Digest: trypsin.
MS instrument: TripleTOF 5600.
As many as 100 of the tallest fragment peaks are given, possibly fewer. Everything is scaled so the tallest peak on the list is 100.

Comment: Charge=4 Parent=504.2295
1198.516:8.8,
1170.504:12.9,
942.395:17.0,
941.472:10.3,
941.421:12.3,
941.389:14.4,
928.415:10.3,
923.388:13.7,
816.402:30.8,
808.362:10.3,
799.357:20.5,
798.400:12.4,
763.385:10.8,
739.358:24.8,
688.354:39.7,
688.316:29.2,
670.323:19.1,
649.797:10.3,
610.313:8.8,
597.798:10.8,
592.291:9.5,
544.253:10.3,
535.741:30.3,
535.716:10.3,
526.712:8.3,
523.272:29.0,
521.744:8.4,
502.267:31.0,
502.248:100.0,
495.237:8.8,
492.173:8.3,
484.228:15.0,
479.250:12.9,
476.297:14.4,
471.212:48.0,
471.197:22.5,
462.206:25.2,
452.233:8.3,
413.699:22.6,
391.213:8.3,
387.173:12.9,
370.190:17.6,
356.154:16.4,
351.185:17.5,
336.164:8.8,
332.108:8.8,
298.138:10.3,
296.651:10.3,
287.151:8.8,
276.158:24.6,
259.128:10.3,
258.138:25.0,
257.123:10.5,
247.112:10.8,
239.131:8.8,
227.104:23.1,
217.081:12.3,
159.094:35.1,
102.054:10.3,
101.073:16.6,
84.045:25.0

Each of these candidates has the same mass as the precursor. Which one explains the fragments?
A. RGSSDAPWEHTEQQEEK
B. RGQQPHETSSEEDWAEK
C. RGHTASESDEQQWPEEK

C, RGHTASESDEQQWPEEK. Matched b and y ion counts: 2 for A, 1 for B and 12 for C.

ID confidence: 99%
Interpreted peaks:
- imm. E-H2O, 84.045
- imm. Q, 101.073
- imm. W, 159.094
- PE internal, 227.104
- y2-NH3, 259.128
- y2, 276.158
- b6-H2O++, 296.651
- y5-NH3++, 336.164
- b3, 351.185
- b8++, 413.699
- b4, 452.233
- b9-H2O++, 462.206
- b9++, 471.212
- y4, 502.248
- b5, 523.272
- b10++, 535.741
- b6-H2O, 592.291
- b6, 610.313
- y5-H2O, 670.323
- b7, 739.358
- y6-H2O, 798.400
- y6-NH3, 799.357
- b8-H2O, 808.362
- y6, 816.402
- b9-H2O, 923.388
- b9, 941.421
- y9-H2O, 1170.504
- b11, 1198.516